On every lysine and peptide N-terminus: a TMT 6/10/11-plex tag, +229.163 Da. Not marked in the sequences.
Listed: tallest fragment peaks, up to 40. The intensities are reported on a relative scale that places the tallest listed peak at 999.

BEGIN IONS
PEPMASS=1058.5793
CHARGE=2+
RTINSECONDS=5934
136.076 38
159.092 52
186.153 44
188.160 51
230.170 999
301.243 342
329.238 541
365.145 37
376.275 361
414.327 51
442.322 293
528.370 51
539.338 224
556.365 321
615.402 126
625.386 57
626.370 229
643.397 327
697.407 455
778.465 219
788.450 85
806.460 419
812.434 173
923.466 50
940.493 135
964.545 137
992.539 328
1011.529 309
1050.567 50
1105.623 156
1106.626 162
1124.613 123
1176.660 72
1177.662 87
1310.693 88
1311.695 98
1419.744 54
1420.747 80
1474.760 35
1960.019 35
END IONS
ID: VLNSYWIAQDASYK - 0.99
Molecular formula: C93[13C]8H152N20[15N]2O27; Cleavages seen: 13 of 13; Protein: Large ribosomal subunit protein eL15 (RpL15, O17445); Taxon: Drosophila melanogaster; Order taken from the database: none
Peak labels: imm Y (136.076) | imm W (159.092) | intact tag (230.170) | a1 (301.243) | b1 (329.238) | int NSY (365.145) | y1 (376.275) | a2 (414.327) | b2 (442.322) | a3 (528.370) | y2 (539.338) | b3 (556.365) | a4 (615.402) | b4-H2O (625.386) | y3 (626.370) | b4 (643.397) | y4 (697.407) | a5 (778.465) | b5-H2O (788.450) | b5 (806.460) | y5 (812.434) | y6-NH3 (923.466) | y6 (940.493) | a6 (964.545) | b6 (992.539) | y7 (1011.529) | b7 (1105.623) | b7 isotope (1106.626) | y8 (1124.613) | b8 (1176.660) | b8 isotope (1177.662) | y9 (1310.693) | y9 isotope (1311.695) | b10 (1419.744) | b10 isotope (1420.747)

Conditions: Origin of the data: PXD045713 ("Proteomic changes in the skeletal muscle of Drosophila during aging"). The sample was obtained from Drosophila melanogaster. Conditions of this sample: run type: fraction series; strain: w1118; material: thorax (skeletal muscle), male; mixed conditions: age 1 week and 8 weeks; fraction: 9. The protease used was trypsin. The instrument in this experiment was Orbitrap Fusion; ions were fragmented by HCD.